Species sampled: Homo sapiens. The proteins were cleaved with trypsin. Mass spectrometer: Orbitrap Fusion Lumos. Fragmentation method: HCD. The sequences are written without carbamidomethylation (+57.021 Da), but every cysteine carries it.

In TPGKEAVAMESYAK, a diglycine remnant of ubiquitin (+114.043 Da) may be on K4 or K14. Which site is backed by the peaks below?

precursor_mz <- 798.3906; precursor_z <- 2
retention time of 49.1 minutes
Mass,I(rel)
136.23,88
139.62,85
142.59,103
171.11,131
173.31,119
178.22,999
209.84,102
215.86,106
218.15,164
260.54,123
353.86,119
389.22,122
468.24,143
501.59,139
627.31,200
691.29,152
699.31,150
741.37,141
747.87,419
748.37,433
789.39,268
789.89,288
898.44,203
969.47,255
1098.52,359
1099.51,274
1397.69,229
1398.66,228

It sits on K4: TPGK(+114.04)EAVAMESYAK. Modification at K4 explains y8 at 898.44, y9 at 969.47 and y10 at 1098.52; modification at K14 does not.

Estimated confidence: 99%
What each peak is: 218.15 y2 +AK, 468.24 y4 +SY, 898.44 y8, 969.47 y9 +A, 1098.52 y10 +E, 1397.69 y12 +GK(+114.04), 747.87 y13++ +P, 627.31 b5, 171.11 a2, 789.39 p-H2O++, 789.89 p-NH3++, 748.37 y13++ isotope